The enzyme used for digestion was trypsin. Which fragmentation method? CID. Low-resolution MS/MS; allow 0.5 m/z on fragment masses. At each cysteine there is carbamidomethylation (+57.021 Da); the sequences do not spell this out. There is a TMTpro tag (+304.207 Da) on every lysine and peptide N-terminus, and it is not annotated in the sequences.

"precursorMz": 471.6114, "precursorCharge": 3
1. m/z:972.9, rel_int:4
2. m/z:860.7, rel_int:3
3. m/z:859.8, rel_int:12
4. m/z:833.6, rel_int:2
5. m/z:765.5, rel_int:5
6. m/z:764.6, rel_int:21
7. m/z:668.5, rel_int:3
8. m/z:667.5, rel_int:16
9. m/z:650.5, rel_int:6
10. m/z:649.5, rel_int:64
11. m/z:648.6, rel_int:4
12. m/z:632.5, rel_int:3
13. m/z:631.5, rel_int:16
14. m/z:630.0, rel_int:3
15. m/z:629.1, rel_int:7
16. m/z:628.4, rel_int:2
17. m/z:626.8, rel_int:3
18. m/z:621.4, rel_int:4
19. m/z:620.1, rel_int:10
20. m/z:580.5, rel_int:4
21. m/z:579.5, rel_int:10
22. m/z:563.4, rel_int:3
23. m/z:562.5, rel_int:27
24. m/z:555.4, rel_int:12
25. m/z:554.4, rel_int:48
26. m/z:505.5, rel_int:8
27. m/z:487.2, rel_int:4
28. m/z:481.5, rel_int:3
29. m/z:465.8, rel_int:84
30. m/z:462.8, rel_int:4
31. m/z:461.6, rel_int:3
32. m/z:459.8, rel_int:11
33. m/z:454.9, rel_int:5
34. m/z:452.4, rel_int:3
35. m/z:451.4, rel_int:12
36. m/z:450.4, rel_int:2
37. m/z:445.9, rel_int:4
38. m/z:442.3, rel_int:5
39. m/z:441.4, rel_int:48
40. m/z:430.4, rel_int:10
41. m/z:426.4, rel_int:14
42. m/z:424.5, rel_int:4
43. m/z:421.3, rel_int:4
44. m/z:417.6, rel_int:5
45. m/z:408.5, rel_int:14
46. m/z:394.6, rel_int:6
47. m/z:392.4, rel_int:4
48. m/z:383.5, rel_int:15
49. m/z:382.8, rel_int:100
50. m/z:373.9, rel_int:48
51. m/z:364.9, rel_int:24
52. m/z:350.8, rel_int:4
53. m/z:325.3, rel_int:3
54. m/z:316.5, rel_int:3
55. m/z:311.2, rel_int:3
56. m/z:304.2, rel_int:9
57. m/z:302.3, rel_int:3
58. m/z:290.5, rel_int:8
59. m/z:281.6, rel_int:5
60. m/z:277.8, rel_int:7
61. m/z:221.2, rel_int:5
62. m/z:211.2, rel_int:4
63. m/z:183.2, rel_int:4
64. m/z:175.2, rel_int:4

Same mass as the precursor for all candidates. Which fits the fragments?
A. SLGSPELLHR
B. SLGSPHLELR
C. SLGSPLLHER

Answer: C (SLGSPLLHER). Count of matched b and y ions: 11 for A, 14 for B and 18 for C.

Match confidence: secure, 99%
Matched peaks: 382.8 y6++; 465.8 precursor-H2O+++; 649.5 b4; 373.9 b5++; 441.4 y3; 554.4 y4; 562.5 b3; 364.9 b5-H2O++; 764.6 y6; 667.5 y5; 631.5 b4-H2O; 426.4 y7++; 859.8 b6; 430.4 b6++; 620.1 b9++; 304.2 y2; 505.5 b2; 277.8 y4++; 221.2 y3++; 765.5 y6 13C; 442.3 y3 13C; 454.9 y8++; 392.4 b1; 972.9 b7; 175.2 y1; 668.5 y5 13C; 860.7 b6 13C; 632.5 b4-H2O 13C; 563.4 b3 13C